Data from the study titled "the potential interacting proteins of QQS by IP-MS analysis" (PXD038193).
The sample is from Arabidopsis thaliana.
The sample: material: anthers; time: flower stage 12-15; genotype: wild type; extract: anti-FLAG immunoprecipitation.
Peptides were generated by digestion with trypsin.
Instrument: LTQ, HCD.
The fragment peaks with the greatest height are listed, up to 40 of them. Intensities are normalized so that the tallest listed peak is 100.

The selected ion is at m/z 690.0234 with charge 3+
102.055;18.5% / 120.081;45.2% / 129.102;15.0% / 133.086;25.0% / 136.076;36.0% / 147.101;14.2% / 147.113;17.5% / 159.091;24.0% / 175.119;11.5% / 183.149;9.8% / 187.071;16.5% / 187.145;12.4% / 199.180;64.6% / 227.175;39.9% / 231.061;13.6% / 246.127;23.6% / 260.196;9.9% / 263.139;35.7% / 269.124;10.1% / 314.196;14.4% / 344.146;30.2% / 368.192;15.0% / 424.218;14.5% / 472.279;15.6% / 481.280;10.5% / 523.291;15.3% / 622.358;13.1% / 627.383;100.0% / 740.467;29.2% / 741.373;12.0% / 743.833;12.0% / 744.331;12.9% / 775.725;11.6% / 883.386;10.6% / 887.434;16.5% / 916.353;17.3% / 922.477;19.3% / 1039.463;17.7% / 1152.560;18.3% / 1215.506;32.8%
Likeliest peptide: DGWFHTGDIGEILPNGVLK (90%)
Chemical formula: C95H142N24O28
Theoretical neutral mass: 2067.0425 Da
Explained intensity: 41%
Observed mass: 2067.048 Da
Peak assignments:
- 102.055: E immonium
- 120.081: F immonium
- 129.102: y1-H2O
- 147.113: y1
- 159.091: W immonium
- 260.196: y2
- 269.124: int PNG
- 314.196: y6++
- 368.192: int PNGV
- 481.280: int PNGVL
- 627.383: y6
- 740.467: y7
- 916.353: b8
- 1215.506: b11
Probable second peptide in the scan: DDLLNWVVNYK/2 at m/z 689.85, with b2 231.061, b3 344.146, y3 424.218, y4 523.291, y5 622.358, y7 922.477